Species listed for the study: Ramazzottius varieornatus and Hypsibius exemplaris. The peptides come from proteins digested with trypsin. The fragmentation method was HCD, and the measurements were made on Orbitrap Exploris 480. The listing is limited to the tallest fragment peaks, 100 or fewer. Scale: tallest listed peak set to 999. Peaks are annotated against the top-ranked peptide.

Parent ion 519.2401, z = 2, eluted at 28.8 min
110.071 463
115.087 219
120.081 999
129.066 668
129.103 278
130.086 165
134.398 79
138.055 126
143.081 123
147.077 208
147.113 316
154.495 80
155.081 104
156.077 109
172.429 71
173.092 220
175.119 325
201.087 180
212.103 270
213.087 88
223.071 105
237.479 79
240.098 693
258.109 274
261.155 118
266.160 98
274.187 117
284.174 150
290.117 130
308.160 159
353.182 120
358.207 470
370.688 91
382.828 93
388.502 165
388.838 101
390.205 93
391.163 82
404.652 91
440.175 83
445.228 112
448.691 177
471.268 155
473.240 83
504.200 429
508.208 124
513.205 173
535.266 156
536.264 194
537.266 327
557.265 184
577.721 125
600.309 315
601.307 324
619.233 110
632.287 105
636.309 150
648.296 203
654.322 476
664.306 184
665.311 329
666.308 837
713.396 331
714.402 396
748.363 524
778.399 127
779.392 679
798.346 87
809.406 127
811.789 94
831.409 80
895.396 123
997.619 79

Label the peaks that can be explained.
147.113 y1 +K | 261.155 y2 +N | 358.207 y3 +P | 473.240 y4 +D | 748.363 y6 +FQ | 895.396 y7 +M[Oxidation] | 143.081 b2 +AA | 290.117 b3 +M[Oxidation] | 129.103 y1-H2O | 130.086 y1-NH3 | 115.087 a2 | 391.163 internal FQD | 120.081 imm F

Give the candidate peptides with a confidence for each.
AAM[Oxidation]FQDPNK
Est. probability: 0.99

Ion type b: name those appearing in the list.
b2 and b3.

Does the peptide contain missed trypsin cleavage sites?
Count: 0.

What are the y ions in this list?
y1, y2, y3, y4, y6 and y7.